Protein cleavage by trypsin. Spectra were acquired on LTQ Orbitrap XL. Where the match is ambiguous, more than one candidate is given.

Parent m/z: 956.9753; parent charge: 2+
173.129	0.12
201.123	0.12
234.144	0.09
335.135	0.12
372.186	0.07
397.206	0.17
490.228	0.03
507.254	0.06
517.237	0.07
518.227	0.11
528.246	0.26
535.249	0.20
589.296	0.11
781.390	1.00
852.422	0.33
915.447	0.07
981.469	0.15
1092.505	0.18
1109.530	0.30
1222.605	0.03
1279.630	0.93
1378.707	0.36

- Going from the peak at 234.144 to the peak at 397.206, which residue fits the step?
  Taking the difference yields 163.062, in agreement with tyrosine (Y), residue mass 163.063.

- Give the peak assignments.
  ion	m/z
y2 +SK	234.144
y3 +Y	397.206
y4 +M	528.246
y7 +PGV	781.390
y8 +A	852.422
y9 +E	981.469
y10 +Q	1109.530
y11 +I	1222.605
y12 +G	1279.630
y13 +V	1378.707
b2 +SL	201.123
b4 +GN	372.186
b5 +Y	535.249
y10-17	1092.505
b5-18	517.237
b5-17	518.227
b9-17	915.447
a2	173.129
a5	507.254
int(GNY)	335.135

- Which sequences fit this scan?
  * SLGNYVGIQEAPGVMYSK (confidence 99%)

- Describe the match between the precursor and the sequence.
  The calculated m/z equals 956.9773; accordingly, the error equals -2.1 ppm.